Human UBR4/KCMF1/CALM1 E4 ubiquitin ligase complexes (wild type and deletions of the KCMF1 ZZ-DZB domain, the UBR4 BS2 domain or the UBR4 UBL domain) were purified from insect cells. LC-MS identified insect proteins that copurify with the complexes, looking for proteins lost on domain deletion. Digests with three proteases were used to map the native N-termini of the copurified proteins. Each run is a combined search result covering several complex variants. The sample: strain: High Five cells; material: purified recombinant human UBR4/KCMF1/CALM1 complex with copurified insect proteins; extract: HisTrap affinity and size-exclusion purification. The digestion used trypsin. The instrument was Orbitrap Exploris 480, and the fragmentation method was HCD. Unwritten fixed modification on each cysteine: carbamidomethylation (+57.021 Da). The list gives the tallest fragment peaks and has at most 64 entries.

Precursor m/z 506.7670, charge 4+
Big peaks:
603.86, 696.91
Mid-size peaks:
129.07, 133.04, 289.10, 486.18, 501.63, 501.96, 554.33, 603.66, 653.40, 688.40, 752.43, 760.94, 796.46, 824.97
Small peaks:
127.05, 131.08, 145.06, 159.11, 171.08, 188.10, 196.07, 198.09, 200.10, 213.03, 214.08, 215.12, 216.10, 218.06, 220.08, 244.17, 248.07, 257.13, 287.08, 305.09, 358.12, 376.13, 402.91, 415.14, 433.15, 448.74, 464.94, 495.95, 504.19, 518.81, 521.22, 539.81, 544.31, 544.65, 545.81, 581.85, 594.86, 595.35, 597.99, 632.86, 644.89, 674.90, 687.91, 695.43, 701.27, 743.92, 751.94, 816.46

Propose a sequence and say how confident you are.
AGSCGAQSVVANARPRPTPK
Reliability: 0.99

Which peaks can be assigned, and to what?
y2+ = 244.17, y6+ = 695.43, y9++ = 518.81, y10++ = 554.33, y11++ = 603.86, y11+++ = 402.91, y12++ = 653.40, y13++ = 696.91, y13+++ = 464.94, y14++ = 760.94, y15++ = 796.46, y16++ = 824.97, y17+++ = 603.66, b2+ = 129.07, b3+ = 216.10, b4+ = 376.13, b5+ = 433.15, b6+ = 504.19, y10-NH3++ = 545.81, y11-H2O++ = 594.86, y11-NH3++ = 595.35, y12-NH3++ = 644.89, y13-H2O++ = 687.91, y13-NH3++ = 688.40, y14-H2O++ = 751.94, y14-NH3++ = 752.43, y16-NH3++ = 816.46, b3-H2O+ = 198.09, b4-H2O+ = 358.12, b5-H2O+ = 415.14, b6-H2O+ = 486.18, b8-H2O+ = 701.27, a3+ = 188.10, int GS-H2O = 127.05, int GS = 145.06, int AQ = 200.10, int CG = 218.06, int SC-CO = 220.08, int SC = 248.07, int GAQ = 257.13, int GSC-H2O = 287.08, int CGA = 289.10, int GSC = 305.09, imm C(cam) = 133.04

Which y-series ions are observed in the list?
y2, y6, y9, y10, y11, y12, y13, y14, y15, y16 and y17.

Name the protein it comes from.
La-related protein 1-like (LOC113508673, A0A7E5X2W4), residues 1249 to 1268.

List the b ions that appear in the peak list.
b2, b3, b4, b5 and b6.

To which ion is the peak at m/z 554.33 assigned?
For m/z 554.33, the assignment is y10++: the last 10 residues (ANARPRPTPK), charge 2+.